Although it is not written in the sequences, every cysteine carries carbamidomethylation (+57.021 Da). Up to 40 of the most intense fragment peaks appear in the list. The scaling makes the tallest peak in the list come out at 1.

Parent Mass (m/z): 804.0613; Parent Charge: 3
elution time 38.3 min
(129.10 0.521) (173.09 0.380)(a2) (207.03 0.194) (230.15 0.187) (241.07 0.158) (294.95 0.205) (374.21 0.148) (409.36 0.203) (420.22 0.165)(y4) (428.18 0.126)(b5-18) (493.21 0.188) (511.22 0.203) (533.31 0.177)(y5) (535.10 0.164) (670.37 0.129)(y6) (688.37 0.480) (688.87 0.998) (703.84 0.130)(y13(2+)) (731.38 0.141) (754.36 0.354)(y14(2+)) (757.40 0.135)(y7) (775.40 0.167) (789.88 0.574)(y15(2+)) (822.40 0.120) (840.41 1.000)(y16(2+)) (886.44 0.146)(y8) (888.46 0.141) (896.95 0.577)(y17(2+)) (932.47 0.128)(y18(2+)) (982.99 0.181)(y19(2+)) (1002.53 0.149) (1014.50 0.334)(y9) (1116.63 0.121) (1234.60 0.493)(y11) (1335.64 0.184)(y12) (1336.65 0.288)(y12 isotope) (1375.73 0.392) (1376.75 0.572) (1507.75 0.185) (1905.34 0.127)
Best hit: EASGTTAITATATGYQESHLSSAR 99%
Formula: C99H160N30O40
Monoisotopic mass: 2409.1408 Da
Error: +8.8 ppm
Bonds covered: 15 of 23
From protein: Nuclear pore membrane glycoprotein 210 (NUP210, Q8TEM1)
Protein positions: 849-872
Organism: Homo sapiens
Measured neutral mass: 2409.162 Da
Residues whose order the peaks leave open: E1-T5, G14-Y15, S21-R24

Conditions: Source organism: Homo sapiens. The spectra were recorded with HCD fragmentation.